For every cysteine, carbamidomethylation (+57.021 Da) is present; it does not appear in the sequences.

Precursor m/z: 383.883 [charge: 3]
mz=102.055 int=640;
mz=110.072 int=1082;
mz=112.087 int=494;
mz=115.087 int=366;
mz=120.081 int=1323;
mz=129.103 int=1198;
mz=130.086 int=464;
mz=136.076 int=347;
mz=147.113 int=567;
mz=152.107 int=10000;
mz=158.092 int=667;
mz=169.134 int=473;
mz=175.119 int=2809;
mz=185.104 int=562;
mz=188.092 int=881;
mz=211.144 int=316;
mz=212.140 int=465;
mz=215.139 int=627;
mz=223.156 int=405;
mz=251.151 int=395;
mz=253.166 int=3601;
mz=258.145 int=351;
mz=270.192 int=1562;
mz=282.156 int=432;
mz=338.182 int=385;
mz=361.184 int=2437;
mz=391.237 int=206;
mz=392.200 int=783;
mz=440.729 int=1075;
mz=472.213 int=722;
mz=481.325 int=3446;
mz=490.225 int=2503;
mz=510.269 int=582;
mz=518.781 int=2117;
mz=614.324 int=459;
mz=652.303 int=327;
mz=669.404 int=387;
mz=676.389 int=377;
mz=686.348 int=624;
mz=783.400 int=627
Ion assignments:
immonium E	102.055
immonium R-NH3	112.087
y1-NH3+	158.092
y1+	175.119
b2-NH3+	253.166
b2+	270.192
y3+	361.184
int. PPK[Crotonyl]	391.237
y6++	392.200
y7++	440.729
y4-H2O+	472.213
y4+	490.225
y8-NH3++	510.269
y8++	518.781
y5+	686.348
y6+	783.400
Rank 1: IRPPK[Crotonyl]EGER
Est. probability: 99%
Elemental formula: C50H84N16O15
Matched intensity: 46%
From protein: Transcription termination factor Rho (rho, P0AG32)
Protein positions: 101-109
Taxon: Escherichia coli
Measured neutral mass: 1148.627 Da

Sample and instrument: Sample: Escherichia coli. Sample conditions: material: whole-cell protein; genotype: wild type; extract: crotonyl-lysine peptide enrichment. Digest: trypsin. These are HCD spectra acquired on Q Exactive.